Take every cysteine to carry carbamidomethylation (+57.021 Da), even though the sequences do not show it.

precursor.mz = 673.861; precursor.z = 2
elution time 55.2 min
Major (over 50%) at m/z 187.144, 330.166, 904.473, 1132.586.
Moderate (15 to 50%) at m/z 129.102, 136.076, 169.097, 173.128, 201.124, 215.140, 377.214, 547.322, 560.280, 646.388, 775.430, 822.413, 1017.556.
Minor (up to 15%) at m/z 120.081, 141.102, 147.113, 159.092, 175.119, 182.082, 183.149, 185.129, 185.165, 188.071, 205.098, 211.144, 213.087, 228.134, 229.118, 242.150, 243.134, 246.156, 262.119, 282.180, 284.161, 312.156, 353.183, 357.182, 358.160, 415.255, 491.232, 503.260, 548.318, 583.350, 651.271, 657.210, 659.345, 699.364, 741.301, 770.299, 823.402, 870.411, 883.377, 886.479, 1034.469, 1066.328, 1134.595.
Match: TLDIEEVGITTR
Est. probability: 99%
Calculated monoisotopic mass: 1345.7089 Da
Matched intensity: 62%
Bonds covered: 8 of 11
Observed mass: 1345.707 Da
Order not shown by the fragments: T1-L2, G8-I9
Peaks accounted for:
mz,ion
1132.59,y_10
187.14,a_2
904.47,y_8
330.17,b_3
775.43,y_7
547.32,y_5
646.39,y_6
215.14,b_2
1017.56,y_9
201.12,internal-LD-CO
377.21,y_3
175.12,y_1
312.16,b_3-H2O
229.12,internal-LD
358.16,internal-DIE
243.13,internal-IE

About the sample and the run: Enzyme: trypsin. The peptide ions were fragmented by HCD; the mass spectrometer was Q Exactive.